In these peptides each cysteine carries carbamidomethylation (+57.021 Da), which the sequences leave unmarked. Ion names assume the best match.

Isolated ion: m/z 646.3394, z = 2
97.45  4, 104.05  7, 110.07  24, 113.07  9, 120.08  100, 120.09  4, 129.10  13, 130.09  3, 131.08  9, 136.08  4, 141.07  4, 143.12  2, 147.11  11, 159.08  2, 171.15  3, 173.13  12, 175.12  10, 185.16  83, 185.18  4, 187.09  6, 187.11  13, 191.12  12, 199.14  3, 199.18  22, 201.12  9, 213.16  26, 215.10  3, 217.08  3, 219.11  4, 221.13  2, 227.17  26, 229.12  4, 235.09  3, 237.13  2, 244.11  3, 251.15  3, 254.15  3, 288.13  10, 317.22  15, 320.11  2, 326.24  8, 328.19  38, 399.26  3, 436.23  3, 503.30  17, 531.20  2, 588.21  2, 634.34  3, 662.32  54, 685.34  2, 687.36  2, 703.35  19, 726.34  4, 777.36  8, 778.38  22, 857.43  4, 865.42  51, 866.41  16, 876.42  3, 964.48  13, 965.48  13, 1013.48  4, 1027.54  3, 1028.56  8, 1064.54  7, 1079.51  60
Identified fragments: 147.11: y1, 317.22: y3, 503.30: y4, 634.34: y5, 778.38: y7, 865.42: y8, 964.48: y9, 1079.51: y10, 213.16: b2, 328.19: b3, 129.10: y1-H2O, 130.09: y1-NH3, 703.35: y6-H2O, 185.16: a2, 187.11: int VS, 201.12: int ID-CO, 215.10: int DV, 229.12: int ID, 244.11: int WG, 104.05: immonium M, 965.48: y9 M+1
First choice: VIDVSGSMWGIK, probability 99%
Modified residues: none | Calculated mass: 1290.6642 Da | Order not fixed by the main ion series: V1-I2, G6-S7, G10-I11

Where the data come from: Digested with trypsin. Mass spectrometer used: Q Exactive Plus.